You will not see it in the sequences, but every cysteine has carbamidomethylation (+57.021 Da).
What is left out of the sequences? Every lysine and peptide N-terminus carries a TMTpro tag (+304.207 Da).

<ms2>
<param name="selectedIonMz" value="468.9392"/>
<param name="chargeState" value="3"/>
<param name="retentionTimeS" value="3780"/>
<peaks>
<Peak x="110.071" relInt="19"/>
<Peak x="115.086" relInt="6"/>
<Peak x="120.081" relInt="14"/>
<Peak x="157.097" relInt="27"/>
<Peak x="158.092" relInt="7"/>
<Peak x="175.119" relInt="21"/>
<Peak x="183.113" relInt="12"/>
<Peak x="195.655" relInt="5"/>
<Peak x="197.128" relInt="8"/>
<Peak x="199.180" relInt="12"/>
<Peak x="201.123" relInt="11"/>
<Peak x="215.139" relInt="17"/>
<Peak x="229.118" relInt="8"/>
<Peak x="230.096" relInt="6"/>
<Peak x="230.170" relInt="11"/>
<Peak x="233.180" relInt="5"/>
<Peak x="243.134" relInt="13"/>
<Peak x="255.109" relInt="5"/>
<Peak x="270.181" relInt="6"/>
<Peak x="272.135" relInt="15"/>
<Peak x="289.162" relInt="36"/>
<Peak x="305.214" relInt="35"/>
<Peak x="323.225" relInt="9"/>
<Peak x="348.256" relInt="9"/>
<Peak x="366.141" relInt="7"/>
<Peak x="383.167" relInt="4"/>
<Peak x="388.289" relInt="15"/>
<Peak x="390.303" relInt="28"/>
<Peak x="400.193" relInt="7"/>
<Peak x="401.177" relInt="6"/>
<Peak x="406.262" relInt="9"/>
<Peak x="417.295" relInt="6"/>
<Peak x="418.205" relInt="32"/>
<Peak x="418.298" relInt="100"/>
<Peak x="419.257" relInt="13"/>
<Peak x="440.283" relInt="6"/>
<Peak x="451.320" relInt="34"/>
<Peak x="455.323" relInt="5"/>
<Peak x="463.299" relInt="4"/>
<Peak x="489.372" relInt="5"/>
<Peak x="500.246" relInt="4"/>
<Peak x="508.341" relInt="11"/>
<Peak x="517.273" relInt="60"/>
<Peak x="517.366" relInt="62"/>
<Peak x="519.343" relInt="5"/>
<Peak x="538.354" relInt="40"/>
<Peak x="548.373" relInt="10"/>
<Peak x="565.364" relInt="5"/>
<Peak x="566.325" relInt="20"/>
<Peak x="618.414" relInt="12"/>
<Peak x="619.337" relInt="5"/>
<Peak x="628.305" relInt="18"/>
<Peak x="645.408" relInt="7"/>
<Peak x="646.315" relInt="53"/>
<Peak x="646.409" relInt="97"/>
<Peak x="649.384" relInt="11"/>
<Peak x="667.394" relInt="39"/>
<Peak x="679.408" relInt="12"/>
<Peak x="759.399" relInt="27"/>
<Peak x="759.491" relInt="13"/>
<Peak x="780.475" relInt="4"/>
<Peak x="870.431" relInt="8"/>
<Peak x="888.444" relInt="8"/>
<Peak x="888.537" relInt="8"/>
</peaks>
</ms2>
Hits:
1. IVELEVENR, almost certain, 99%
PTMs: only the fixed ones
Mass error: +0.9 ppm
Intensity explained: 63%
Bonds covered: 8 of 8
Neutral mass: 1403.796 Da
Residues whose order the peaks leave open: none
Fragment annotation: 175.119 [y1]; 289.162 [y2]; 418.205 [y3]; 517.273 [y4]; 646.315 [y5]; 759.399 [y6]; 888.444 [y7]; 418.298 [b1]; 517.366 [b2]; 646.409 [b3]; 759.491 [b4]; 888.537 [b5]; 158.092 [y1-17]; 272.135 [y2-17]; 400.193 [y3-18]; 401.177 [y3-17]; 500.246 [y4-17]; 628.305 [y5-18]; 870.431 [y7-18]; 390.303 [a1]; 489.372 [a2]; 618.414 [a3]; 201.123 [internal-VE-28]; 215.139 [internal-EL-28]; 229.118 [internal-VE]; 243.134 [internal-EL]; 305.214 [intact tag]

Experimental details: Organism(s): Rattus norvegicus. Recorded for this sample: material: hippocampus; time: young adult (8 weeks old at start); tmt mix: ethanol gavage and water gavage rats; fraction: 19. The digest was prepared with trypsin. Mass spectrometer used: Q Exactive HF.